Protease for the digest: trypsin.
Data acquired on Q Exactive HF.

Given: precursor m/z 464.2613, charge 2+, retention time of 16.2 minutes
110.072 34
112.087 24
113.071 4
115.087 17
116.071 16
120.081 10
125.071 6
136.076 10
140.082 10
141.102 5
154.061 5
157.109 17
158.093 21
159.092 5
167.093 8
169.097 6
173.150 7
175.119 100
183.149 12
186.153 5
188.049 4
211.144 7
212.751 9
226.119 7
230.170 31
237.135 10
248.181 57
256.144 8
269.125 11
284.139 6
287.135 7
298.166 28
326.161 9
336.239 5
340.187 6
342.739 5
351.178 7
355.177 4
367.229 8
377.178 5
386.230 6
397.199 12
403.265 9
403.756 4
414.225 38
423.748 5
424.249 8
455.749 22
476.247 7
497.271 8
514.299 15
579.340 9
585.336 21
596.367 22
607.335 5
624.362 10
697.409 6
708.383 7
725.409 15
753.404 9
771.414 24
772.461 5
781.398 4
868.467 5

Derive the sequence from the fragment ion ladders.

The precursor has m/z 464.2613 and charge 2+, which gives a neutral mass of 926.508 Da.

y ladder, read from the C-terminal end, beginning with water plus a proton (19.018):
y1 175.119: +156.101 = R
y? 514.299: +339.180 = a gap that this step does not resolve
y? 585.336: +71.037 = A
y? 771.414: +186.078 = W
Intact peptide (MH+) less the final y ion: 156.10 = R

Stepping through the b ions from the N-terminus, beginning from a proton (1.007):
b? 414.225: +413.218 = a gap that this step does not resolve
b? 624.362: +210.137 = tentatively L/I + P, order unknown
b? 753.404: +129.042 = E
What is left from the last b ion to MH+ less water: 156.10 = R

Reading, N- to C-terminus: RWA[gap 210.137]ER (unresolved stretches are given as masses).

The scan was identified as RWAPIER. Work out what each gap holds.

210.137: PI, 210.137 by calculation
The peptide's calculated mass is 926.509 Da.

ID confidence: 99%
Peak assignments:
- 175.119: y1
- 514.299: y4
- 585.336: y5
- 771.414: y6
- 414.225: b3
- 256.144: b4++
- 624.362: b5
- 753.404: b6
- 157.109: y1-H2O
- 158.093: y1-NH3
- 287.135: y2-NH3
- 497.271: y4-NH3
- 326.161: b2-NH3
- 397.199: b3-NH3
- 607.335: b5-NH3
- 386.230: a3
- 596.367: a5
- 725.409: a6
- 455.749: prec-NH3++
- 340.187: internal-PIE
- 355.177: internal-WAP
- 112.087: immonium R-NH3
- 159.092: immonium W